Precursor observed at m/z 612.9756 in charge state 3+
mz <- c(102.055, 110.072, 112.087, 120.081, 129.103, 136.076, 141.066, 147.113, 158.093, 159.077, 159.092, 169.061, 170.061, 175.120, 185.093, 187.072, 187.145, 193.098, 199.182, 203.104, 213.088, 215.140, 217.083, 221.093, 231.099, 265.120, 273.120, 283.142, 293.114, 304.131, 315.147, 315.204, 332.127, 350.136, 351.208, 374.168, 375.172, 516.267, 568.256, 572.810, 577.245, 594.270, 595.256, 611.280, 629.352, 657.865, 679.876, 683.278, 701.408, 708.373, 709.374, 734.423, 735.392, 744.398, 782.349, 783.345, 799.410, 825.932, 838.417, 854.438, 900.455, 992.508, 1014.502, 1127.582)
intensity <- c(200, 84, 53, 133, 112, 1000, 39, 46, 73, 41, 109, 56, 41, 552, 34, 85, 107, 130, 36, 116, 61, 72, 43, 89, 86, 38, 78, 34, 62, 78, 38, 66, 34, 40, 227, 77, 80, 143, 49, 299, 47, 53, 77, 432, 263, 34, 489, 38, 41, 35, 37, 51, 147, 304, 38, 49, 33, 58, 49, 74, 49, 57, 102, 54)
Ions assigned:
175.120 y1
701.408 y5
351.208 y5++
516.267 y8++
572.810 y9++
629.352 y10++
679.876 y11++
744.398 y12++
825.932 y13++
854.438 y14++
187.072 b2
350.136 b3
158.093 y1-NH3
799.410 y6-NH3
900.455 y7-NH3
1014.502 y8-NH3
1127.582 y9-NH3
735.392 y12-H2O++
169.061 b2-H2O
332.127 b3-H2O
102.055 a1
159.077 a2
187.145 int TL-CO
193.098 int GY-CO
203.104 int ET-CO
213.088 int ET-H2O
215.140 int TL
217.083 int TD
221.093 int GY
231.099 int ET
265.120 int YE-CO
293.114 int YE
112.087 immonium R-NH3
136.076 immonium Y
Candidates, best first:
* EGYETLLNTDLRQER (near certain, 99%)
Monoisotopic mass: 1835.9014 Da; Backbone bonds with an ion: 9 of 14; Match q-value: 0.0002; Observed mass: 1835.905 Da; Residues the ladder does not order: N8-D10, L11-E14

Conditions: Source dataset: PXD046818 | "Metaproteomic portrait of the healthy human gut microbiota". Re-analysis of ten public label-free fecal metaproteomics datasets from healthy adults across several countries, aiming to define core and variable gut microbial functions and taxon contributions to metabolic pathways. Results are rank-based or averaged across datasets because preparation and analytical methods differ. Sample conditions: organism: human gut metagenome; material: feces; clinical group: healthy. The peptides result from digestion with trypsin. MS/MS on orbitrap, fragmentation by HCD.